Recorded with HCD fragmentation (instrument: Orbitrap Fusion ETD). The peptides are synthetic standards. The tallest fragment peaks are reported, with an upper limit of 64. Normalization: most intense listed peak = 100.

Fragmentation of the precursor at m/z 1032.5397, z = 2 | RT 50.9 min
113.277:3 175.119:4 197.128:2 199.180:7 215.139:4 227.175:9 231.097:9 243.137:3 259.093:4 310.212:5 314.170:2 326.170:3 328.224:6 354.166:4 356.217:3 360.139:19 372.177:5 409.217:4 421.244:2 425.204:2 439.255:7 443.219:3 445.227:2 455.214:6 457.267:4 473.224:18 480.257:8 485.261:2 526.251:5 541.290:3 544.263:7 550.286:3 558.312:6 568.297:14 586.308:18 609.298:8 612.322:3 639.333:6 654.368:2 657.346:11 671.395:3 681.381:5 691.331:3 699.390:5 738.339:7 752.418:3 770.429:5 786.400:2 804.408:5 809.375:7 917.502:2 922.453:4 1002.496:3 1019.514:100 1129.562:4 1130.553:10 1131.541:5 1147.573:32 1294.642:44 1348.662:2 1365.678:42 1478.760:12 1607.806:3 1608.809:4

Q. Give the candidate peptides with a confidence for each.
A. {"LLTEEIAFQPLAEEASFR": "99%"}

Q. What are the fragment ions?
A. y1 (175.119), internal LT-H2O (197.128), a2 (199.180), internal LT (215.139), b2 (227.175), internal TE (231.097), internal EI (243.137), internal EE (259.093), b3-H2O (310.212), internal EIA (314.170), b3 (328.224), internal EEI-H2O (354.166), internal TEE (360.139), internal EEI (372.177), y3 (409.217), b4-H2O (439.255), internal EEIA (443.219), b4 (457.267), internal LTEE (473.224), y4 (480.257), a5 (558.312), b5-H2O (568.297), b5 (586.308), y5 (609.298), a6 (671.395), b6-H2O (681.381), b6 (699.390), y6 (738.339), b7-H2O (752.418), b7 (770.429), y14²⁺ (804.408), y7 (809.375), b8 (917.502), y8 (922.453), y9-NH3 (1002.496), y9 (1019.514), y10-H2O (1129.562), y10-NH3 (1130.553), y10-NH3 13C (1131.541), y10 (1147.573), y11 (1294.642), y12-NH3 (1348.662), y12 (1365.678), y13 (1478.760), y14 (1607.806), y14 13C (1608.809)